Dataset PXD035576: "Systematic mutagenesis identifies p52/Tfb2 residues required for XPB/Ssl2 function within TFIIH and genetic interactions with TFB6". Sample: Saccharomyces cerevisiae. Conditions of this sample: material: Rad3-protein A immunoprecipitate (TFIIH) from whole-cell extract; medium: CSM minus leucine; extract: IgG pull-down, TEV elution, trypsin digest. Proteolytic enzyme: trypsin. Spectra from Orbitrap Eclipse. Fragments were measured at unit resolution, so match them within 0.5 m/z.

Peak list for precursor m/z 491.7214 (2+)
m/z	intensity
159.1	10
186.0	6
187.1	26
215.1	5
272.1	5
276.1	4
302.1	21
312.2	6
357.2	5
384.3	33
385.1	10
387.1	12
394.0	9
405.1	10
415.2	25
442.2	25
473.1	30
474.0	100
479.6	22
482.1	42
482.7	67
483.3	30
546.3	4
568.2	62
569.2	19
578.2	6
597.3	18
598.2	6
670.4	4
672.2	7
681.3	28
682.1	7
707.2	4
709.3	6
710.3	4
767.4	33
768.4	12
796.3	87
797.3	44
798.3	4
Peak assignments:
- 276.1: y2
- 405.1: y3
- 568.2: y4
- 681.3: y5
- 796.3: y6
- 187.1: b2
- 302.1: b3
- 415.2: b4
- 578.2: b5
- 707.2: b6
- 159.1: a2
- 387.1: y3-H2O or a4
- 482.7: prec-H2O²⁺
- 569.2: y4 isotope
- 682.1: y5 isotope
- 797.3: y6 isotope
Candidate: DADIYEEK [high]
Elemental formula: C42H63N9O18; Precursor error: -0.9 ppm; Bonds covered: 5 of 7; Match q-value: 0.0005; Source protein: General transcription and DNA repair factor IIH subunit TFB1 (TFB1, P32776); Protein positions: 113-120; Taxon: Saccharomyces cerevisiae; Precursor neutral mass: 981.428 Da